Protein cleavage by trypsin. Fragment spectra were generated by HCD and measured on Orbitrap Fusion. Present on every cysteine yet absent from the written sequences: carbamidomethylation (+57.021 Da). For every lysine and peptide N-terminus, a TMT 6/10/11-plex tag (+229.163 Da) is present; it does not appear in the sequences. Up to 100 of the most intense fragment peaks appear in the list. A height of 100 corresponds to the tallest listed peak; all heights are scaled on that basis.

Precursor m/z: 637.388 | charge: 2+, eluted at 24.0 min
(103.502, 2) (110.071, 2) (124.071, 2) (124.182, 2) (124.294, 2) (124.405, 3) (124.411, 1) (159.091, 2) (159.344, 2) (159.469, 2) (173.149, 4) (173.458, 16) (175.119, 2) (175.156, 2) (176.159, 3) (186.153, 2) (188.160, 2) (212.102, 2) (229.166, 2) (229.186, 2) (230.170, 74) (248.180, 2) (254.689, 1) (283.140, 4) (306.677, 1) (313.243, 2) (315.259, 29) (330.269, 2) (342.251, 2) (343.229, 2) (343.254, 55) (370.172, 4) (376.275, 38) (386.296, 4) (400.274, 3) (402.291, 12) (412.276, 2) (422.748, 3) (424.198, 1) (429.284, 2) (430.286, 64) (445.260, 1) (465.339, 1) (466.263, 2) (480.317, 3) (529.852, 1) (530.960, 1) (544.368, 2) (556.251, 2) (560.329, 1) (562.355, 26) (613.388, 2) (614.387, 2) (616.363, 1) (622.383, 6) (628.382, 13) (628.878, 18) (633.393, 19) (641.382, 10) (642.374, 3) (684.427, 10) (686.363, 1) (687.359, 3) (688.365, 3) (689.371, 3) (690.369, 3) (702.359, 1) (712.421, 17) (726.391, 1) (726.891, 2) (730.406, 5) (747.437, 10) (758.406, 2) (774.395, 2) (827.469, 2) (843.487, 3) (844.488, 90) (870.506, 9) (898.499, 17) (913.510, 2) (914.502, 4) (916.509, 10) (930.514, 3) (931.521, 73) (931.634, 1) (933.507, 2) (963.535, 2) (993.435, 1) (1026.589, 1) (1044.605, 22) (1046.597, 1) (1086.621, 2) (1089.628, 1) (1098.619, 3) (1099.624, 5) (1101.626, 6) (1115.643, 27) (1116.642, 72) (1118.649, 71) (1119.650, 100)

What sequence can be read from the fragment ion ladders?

A precursor at m/z 637.388 with charge 2+ means a neutral mass of 1272.761 Da.

Starting from water plus a proton (19.018), the y series reads from the C-terminus:
y1 376.275: +357.257 = K(+229.16)
y2 562.355: +186.080 = W
y3 633.393: +71.038 = A
y4 747.437: +114.044 = N
y5 844.488: +97.051 = P
y6 931.521: +87.033 = S
Remaining mass between the last y ion and MH+: 342.25 = L/I with the terminal +229.16

Starting from a proton (1.007), the b series reads from the N-terminus:
b1 343.254: +342.247 = L/I with the terminal +229.16
b2 430.286: +87.032 = S
b4 641.382: +211.096 = a gap (could be N + P, in either order)
b5 712.421: +71.039 = A
b6 898.499: +186.078 = W
Subtract the last b ion from the whole peptide (MH+, less water): 357.26 = K(+229.16)

LSPNAWK matches; calculated mass 1272.760 Da. These steps cannot tell L from I.

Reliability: confident, 99%
Peak labels: 159.091 -> immonium W, 212.102 -> int(PN), 230.170 -> whole tag, 283.140 -> int(PNA), 315.259 -> a1, 343.254 -> b1, 370.172 -> int(SPNA), 376.275 -> y1, 402.291 -> a2, 412.276 -> b2-H2O, 422.748 -> y5(2+), 430.286 -> b2, 466.263 -> y6(2+), 562.355 -> y2, 613.388 -> a4, 616.363 -> y3-NH3, 628.382 -> parent-H2O(2+), 628.878 -> parent-NH3(2+), 633.393 -> y3, 641.382 -> b4, 684.427 -> a5, 712.421 -> b5, 730.406 -> y4-NH3, 747.437 -> y4, 827.469 -> y5-NH3, 844.488 -> y5, 870.506 -> a6, 898.499 -> b6, 913.510 -> y6-H2O, 914.502 -> y6-NH3, 931.521 -> y6